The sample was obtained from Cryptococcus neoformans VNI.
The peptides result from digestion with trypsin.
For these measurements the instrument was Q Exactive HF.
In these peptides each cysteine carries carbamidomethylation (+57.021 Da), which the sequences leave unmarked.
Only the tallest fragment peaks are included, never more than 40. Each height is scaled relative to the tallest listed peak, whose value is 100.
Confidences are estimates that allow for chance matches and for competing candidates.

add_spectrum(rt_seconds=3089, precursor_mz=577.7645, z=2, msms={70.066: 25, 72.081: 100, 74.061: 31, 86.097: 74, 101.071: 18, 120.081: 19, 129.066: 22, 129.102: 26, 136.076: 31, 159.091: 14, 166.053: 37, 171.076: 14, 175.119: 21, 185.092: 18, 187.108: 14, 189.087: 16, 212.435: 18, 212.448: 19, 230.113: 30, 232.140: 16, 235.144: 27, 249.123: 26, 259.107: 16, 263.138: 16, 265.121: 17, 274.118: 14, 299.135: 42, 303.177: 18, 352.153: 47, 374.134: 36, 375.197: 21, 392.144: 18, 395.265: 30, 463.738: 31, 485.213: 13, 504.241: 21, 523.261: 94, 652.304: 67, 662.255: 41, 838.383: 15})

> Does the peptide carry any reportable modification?
None.

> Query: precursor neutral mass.
Neutral mass = 2 × (m/z − 1.00728) = 1153.514 Da.

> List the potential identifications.
GATSWEGYAGR
Posterior probability: 0.99
Other candidates: none

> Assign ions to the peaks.
y1: 175.119
y2: 232.140
y3: 303.177
y5: 523.261
y6: 652.304
y7: 838.383
b2: 129.066
b3: 230.113
b4-H2O: 299.135
b5-H2O: 485.213
a2: 101.071
immonium T: 74.061
immonium Y: 136.076
immonium W: 159.091

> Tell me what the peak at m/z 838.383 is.
m/z: 838.383 | Ion: y7 | Description: the last 7 residues (WEGYAGR), charge 1+

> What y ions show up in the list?
y1, y2, y3, y5, y6 and y7.